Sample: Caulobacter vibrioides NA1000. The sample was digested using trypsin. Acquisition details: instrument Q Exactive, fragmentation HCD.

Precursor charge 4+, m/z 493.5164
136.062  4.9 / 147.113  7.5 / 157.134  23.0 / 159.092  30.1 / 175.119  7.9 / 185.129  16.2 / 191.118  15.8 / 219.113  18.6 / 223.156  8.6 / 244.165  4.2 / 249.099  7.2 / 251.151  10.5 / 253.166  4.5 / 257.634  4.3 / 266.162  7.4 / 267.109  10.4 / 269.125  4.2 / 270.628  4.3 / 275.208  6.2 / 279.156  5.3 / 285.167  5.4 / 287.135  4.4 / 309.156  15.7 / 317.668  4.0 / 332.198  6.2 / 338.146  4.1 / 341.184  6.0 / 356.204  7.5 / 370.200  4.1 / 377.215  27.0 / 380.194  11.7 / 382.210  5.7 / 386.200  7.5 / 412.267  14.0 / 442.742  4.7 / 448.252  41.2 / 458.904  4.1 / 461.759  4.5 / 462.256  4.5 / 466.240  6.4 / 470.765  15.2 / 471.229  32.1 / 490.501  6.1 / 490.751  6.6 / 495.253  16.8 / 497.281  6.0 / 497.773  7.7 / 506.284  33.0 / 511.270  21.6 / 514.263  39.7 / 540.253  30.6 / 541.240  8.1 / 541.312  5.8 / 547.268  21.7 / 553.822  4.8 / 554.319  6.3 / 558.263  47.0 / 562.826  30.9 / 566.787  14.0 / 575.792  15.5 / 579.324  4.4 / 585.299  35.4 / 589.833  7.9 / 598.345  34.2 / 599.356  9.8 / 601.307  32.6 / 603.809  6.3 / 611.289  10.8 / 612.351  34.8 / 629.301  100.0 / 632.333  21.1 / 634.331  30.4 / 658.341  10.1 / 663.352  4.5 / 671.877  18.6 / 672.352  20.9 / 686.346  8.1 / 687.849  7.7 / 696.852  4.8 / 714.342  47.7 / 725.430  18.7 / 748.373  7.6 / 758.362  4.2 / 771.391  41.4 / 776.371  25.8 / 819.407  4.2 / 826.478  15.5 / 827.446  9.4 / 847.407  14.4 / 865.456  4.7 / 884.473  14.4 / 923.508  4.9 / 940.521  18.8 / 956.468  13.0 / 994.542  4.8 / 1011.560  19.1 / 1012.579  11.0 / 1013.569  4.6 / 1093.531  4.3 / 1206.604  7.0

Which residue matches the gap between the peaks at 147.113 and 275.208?
Taking the difference yields 128.095, in agreement with lysine (K), residue mass 128.095.

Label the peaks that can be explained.
y1 = 147.11; int(AL-CO) = 157.13; int(AL) = 185.13; int(AF-CO) = 191.12; int(AF) = 219.11; int(EH-H2O) = 249.10; int(HK) = 266.16; int(EH) = 267.11; int(ANT-H2O) = 269.13; b5-H2O++ = 270.63; y2 = 275.21; b2 = 285.17; int(ANT) = 287.14; int(FAL) = 332.20; int(AEH) = 338.15; b3 = 356.20; y3 = 412.27; y12+++ = 448.25; y8-H2O++ = 461.76; y8-NH3++ = 462.26; int(AEHK) = 466.24; y8++ = 470.77; b4 = 471.23; y9-H2O++ = 497.28; y9-NH3++ = 497.77; y9++ = 506.28; b5-H2O = 540.25; b5-NH3 = 541.24; y4 = 541.31; y10-H2O++ = 553.82; y10-H2O++ iso1 = 554.32; b5 = 558.26; y10++ = 562.83; y11-NH3++ = 589.83; y11++ = 598.35; a6 = 601.31; b6-H2O = 611.29; y5 = 612.35; b6 = 629.30; y12++ = 671.88; y6 = 725.43; a7 = 748.37; b7-H2O = 758.36; b15-H2O++ = 771.39; b7 = 776.37; a8 = 819.41; y7 = 826.48; b8 = 847.41; y8 = 940.52; y9-NH3 = 994.54; y9 = 1011.56

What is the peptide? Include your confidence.
RQADSAFALANTIAEHKK (high)